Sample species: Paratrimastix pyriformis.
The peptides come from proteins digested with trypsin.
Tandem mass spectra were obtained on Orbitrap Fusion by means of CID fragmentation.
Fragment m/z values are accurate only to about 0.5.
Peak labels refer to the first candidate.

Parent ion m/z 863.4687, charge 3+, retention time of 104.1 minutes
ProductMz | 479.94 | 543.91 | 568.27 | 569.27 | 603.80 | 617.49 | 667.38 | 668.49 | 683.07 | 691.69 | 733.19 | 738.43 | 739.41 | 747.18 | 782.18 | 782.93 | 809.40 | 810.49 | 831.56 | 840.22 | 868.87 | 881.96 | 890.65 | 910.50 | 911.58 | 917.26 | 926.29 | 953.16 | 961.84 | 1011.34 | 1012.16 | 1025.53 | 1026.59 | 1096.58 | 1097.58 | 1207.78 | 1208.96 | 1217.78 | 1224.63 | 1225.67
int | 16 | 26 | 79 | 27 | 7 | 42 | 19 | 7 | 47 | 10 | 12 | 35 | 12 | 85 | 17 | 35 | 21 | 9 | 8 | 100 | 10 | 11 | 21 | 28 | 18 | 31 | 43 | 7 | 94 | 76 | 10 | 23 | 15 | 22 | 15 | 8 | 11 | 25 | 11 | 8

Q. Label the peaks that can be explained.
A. 479.94 b4^2+, 543.91 b5^2+, 568.27 y5, 569.27 y5 isotope, 603.80 y12-18^2+, 617.49 b6^2+, 667.38 y6, 668.49 y6 isotope, 683.07 b7^2+, 738.43 y7, 739.41 y7 isotope, 747.18 b8^2+, 782.93 b9^2+, 809.40 y8, 810.49 y8 isotope, 840.22 b10^2+, 881.96 b11-17^2+ or b11-18^2+, 890.65 b11^2+, 910.50 y9, 911.58 y9 isotope, 926.29 b12^2+, 961.84 b13^2+, 1011.34 b14^2+, 1025.53 y10, 1026.59 y10 isotope, 1096.58 y11, 1097.58 y11 isotope, 1207.78 b18^2+, 1224.63 y12, 1225.67 y12 isotope

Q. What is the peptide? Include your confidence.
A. (tmt)-EK(tmt)LEQFMQADTAAVPQPAR
Posterior probability: 0.99

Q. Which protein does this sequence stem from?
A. Narbonolide/10-deoxymethynolide synthase PikA1 (PAPYR_8948, A0ABQ8U9J5), residues 8448 to 8466.

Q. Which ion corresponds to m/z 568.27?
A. The m/z 568.27 peak is y5, meaning the last 5 residues (PQPAR), charge 1+.

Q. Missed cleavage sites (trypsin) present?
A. The missed-cleavage count is 1, with no cut after K2.

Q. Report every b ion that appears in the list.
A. b4, b5, b6, b7, b8, b9, b10, b11, b12, b13, b14 and b18.